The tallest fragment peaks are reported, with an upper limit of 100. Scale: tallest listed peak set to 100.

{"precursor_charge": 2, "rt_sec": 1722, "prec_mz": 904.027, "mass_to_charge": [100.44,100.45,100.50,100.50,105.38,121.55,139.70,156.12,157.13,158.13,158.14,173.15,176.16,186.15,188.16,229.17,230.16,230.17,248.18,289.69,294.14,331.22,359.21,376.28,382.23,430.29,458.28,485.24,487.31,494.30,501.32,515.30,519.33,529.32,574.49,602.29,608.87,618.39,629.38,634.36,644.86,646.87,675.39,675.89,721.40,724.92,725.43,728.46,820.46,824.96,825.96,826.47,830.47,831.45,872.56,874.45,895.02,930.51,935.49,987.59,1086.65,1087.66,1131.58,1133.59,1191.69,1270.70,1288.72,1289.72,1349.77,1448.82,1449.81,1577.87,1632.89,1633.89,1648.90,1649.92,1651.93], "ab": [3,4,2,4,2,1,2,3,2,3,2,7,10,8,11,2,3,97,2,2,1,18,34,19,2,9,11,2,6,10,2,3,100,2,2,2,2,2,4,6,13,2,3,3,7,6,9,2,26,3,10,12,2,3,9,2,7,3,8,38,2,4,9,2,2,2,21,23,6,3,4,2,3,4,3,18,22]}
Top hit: [TMT6plex]-EVGK[TMT6plex]DVSDE[Methyl]K[TMT6plex]
Estimated probability: 0.90
Calculated mass: 1806.0343 Da | Matched intensity: 71% | Backbone bonds with an ion: 9 of 9 | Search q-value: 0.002 | From protein: Citrate synthase, mitochondrial (Cs, Q9CZU6) | Stretches of unproven order: none
Ions assigned: 230.17 (intact tag); 331.22 (a1); 359.21 (b1); 376.28 (y1); 430.29 (a2); 458.28 (b2); 487.31 (a3); 494.30 (b5(2+)); 501.32 (y2-18); 515.30 (b3); 519.33 (y2); 629.38 (VGK[TMT6plex]D internal); 634.36 (y3); 644.86 (b8(2+)); 675.39 (y8(2+)); 675.89 (y8(2+) M+1); 721.40 (y4); 724.92 (y9(2+)); 725.43 (y9(2+) M+1); 820.46 (y5); 872.56 (b4); 895.02 (prec-18(2+)); 935.49 (y6); 987.59 (b5); 1086.65 (b6); 1270.70 (b8-18); 1288.72 (b8); 1289.72 (b8 M+1); 1349.77 (y8)

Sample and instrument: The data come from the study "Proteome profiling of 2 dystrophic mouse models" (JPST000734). This one is from Mus musculus. The sample: strain: C57BL/6 background; material: tibialis anterior muscle; health: mixed: healthy and Duchenne muscular dystrophy models; time: 80 weeks of age; multiplexed genotypes: wild type, mdx, mdx52 (3 mice each); fraction: IEF fraction 49. The peptides result from digestion with trypsin. Acquired on Q Exactive with HCD.